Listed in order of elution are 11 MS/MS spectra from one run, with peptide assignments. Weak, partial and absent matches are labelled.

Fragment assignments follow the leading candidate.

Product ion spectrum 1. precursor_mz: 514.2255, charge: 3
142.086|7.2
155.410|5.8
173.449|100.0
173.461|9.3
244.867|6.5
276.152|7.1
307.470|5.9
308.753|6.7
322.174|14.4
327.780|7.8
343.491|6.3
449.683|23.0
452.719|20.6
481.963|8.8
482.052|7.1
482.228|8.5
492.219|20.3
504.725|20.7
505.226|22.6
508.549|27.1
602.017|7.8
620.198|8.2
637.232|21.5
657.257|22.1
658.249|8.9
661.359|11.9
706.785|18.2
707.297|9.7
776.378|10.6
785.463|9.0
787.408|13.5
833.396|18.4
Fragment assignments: none
Match: not identified

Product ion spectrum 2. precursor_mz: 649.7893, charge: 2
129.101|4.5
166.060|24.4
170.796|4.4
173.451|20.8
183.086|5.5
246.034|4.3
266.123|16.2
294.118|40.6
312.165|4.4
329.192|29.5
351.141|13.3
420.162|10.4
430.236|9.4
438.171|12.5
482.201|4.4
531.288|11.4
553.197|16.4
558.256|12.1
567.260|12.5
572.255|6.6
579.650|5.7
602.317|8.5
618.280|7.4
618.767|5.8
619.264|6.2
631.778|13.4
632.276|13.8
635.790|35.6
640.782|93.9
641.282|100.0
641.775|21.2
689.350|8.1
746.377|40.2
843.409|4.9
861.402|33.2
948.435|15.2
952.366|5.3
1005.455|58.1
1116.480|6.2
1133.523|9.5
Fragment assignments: none
Match: no peptide assigned

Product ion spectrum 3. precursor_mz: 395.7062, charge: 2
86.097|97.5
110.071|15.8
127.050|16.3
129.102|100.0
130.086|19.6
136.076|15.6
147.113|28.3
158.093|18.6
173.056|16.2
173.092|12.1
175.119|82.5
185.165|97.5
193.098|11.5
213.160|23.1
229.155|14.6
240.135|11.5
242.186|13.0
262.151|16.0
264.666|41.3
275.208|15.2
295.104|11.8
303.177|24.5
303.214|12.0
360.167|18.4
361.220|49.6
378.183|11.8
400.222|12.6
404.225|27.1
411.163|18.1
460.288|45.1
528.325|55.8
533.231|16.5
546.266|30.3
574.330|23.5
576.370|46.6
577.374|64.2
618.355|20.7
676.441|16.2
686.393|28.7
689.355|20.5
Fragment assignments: 158.093: y1-NH3, 173.056: b2, 175.119: y1, 262.151: y2, 361.220: y3, 460.288: y4, 618.355: y6
Match: GDGTVVSR (70%) / DGKEVSR (15%)

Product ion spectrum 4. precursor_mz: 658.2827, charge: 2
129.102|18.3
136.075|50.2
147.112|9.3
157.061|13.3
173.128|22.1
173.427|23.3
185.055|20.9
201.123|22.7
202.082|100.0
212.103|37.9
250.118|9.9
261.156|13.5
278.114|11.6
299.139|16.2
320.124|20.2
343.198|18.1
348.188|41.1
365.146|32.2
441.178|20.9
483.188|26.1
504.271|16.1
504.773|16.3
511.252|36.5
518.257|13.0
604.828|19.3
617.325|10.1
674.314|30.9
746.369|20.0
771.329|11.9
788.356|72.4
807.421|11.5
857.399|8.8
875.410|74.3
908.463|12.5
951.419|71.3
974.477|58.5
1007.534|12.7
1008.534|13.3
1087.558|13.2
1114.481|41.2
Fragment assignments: 129.102: y1-H2O, 136.075: Y immonium, 147.112: y1, 185.055: b2-NH3, 202.082: b2, 250.118: internal-NY-CO, 261.156: y2, 278.114: internal-NY, 348.188: y3, 365.146: b3, 441.178: internal-NYY, 511.252: y4, 674.314: y5, 771.329: y6-NH3, 788.356: y6, 951.419: y7, 1114.481: y8
Match: SNYYNYYSNK (99%)

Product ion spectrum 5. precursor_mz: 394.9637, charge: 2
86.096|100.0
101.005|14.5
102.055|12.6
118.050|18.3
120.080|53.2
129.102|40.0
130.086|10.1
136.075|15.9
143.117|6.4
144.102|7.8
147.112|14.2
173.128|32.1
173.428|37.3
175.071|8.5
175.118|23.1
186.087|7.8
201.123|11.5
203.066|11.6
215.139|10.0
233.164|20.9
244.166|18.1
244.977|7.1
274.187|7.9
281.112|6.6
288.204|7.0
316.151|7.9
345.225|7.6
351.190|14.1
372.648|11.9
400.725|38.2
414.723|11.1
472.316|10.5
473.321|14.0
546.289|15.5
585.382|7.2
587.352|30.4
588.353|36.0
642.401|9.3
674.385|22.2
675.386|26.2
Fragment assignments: none
Match: no confident match

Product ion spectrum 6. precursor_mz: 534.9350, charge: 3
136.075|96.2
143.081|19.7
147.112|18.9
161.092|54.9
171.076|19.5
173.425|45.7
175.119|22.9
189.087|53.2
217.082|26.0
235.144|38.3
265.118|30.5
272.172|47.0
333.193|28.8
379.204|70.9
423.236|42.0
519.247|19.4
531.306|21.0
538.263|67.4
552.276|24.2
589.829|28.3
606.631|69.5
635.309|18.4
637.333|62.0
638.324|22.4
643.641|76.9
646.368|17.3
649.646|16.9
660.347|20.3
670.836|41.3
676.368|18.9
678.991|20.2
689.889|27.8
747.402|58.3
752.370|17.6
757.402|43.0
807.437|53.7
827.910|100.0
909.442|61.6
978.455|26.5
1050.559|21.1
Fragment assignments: 136.075: Y immonium, 147.112: y1, 235.144: a2, 333.193: y2, 670.836: y12^2+, 752.370: y13^2+
Match: VYSVDVGHGQLDWK (65%)

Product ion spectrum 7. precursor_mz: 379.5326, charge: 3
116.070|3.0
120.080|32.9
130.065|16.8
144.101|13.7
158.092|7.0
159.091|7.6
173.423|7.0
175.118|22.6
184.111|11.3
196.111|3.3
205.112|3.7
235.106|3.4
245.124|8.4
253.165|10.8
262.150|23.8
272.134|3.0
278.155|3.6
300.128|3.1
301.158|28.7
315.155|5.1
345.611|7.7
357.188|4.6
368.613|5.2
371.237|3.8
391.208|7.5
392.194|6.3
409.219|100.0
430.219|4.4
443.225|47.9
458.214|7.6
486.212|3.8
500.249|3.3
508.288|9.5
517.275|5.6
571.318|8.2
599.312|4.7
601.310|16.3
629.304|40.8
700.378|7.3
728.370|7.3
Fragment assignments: none
Match: unknown

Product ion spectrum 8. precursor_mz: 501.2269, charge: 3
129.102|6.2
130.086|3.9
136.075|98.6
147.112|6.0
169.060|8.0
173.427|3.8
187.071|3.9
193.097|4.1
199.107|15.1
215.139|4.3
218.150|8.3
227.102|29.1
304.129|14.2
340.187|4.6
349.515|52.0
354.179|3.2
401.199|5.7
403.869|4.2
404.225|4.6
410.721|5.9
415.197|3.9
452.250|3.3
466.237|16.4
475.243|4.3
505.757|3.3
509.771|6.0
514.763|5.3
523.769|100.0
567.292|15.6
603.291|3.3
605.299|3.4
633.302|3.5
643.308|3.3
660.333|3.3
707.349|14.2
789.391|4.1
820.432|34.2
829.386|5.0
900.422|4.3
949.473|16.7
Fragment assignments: none
Match: no confident match

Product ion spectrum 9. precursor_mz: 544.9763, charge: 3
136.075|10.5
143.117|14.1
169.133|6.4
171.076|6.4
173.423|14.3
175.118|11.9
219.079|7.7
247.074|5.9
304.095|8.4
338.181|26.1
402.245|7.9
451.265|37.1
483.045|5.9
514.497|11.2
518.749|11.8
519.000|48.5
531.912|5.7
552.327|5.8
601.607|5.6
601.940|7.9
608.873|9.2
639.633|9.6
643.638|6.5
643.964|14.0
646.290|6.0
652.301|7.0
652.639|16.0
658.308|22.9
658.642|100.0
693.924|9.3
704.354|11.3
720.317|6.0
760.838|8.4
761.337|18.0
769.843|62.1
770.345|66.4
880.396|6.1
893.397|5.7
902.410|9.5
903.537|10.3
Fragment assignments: 175.118: y1, 219.079: a2, 247.074: b2, 304.095: b3, 552.327: y10^2+, 608.873: y11^2+, 693.924: y13^2+, 903.537: y8
Match: DMGILTVGVVTKPFR (80%)

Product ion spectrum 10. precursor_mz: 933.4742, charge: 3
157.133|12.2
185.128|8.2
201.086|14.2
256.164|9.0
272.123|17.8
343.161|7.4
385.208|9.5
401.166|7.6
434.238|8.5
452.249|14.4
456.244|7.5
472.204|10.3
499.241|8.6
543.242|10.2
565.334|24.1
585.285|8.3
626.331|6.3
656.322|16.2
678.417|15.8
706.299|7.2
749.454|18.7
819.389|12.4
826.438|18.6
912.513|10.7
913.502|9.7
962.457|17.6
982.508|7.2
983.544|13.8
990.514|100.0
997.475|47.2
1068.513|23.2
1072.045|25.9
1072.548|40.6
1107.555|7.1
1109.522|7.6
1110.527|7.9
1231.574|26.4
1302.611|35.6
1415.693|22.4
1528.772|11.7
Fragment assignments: none
Match: no confident match

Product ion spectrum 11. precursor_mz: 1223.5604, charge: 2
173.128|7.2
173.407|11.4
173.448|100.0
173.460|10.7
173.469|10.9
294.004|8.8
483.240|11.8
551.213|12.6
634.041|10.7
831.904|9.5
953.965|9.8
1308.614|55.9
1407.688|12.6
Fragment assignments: 173.128: a2, 551.213: y4, 1308.614: y11, 1407.688: y12
Match: SIQDGDFFEVPEFLTAVENC[+58.0055]K (60%)

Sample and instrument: Experimental condition: material: cell lysate; treatment: vehicle (DMSO); time: 4 h. Enzyme used for proteolysis: trypsin. Instrument of acquisition: Orbitrap Fusion.